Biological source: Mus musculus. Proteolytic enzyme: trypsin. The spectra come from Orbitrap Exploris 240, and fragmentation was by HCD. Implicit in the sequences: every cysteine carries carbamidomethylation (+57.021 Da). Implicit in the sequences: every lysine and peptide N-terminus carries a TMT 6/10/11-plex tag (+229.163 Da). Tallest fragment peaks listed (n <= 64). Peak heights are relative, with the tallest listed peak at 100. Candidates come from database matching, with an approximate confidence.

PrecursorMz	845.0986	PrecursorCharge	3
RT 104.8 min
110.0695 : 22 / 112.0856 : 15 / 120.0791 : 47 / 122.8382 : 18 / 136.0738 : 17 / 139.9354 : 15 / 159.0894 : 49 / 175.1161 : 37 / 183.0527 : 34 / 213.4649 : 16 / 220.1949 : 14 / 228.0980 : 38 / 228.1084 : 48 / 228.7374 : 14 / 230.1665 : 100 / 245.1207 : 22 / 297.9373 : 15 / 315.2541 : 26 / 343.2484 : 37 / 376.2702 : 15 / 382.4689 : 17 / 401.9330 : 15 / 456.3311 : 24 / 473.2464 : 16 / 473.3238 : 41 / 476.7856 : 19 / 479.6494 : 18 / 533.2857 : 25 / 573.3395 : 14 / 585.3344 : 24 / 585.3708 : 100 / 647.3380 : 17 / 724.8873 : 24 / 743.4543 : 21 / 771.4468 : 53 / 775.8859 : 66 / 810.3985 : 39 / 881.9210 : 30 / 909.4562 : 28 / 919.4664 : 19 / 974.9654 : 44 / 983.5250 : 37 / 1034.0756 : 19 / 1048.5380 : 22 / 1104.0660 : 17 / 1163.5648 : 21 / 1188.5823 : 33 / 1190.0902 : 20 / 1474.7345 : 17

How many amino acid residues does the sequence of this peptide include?
Its length is 19 residues.

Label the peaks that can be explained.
[(112.0856, "Imm-R-NH3"), (120.0791, "Imm-F"), (159.0894, "Imm-W"), (175.1161, "y1+"), (230.1665, "whole tag"), (245.1207, "y2-NH3+"), (315.2541, "a1+"), (343.2484, "b1+"), (456.3311, "b2+"), (533.2857, "y9++"), (585.3708, "b3+"), (647.3380, "y11++"), (743.4543, "a4+"), (771.4468, "b4+"), (775.8859, "y13++"), (810.3985, "y7+"), (881.9210, "y15++"), (909.4562, "y8+"), (919.4664, "b13++"), (974.9654, "y16++"), (983.5250, "b6+"), (1048.5380, "y9-NH3+"), (1163.5648, "y10-NH3+")]

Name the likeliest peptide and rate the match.
LLEWPDQELDRVNSFLSSR
Est. probability: 0.99
Lower-ranked matches: none close

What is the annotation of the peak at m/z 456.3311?
The m/z 456.3311 peak is b2+, meaning the first 2 residues (LL), charge 1+.

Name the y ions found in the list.
y1, y7, y8, y9, y11, y13, y15 and y16.

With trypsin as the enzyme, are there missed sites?
1 skipped, after R11.

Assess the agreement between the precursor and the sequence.
The deviation from the calculated m/z of 845.1131 is -17.2 ppm.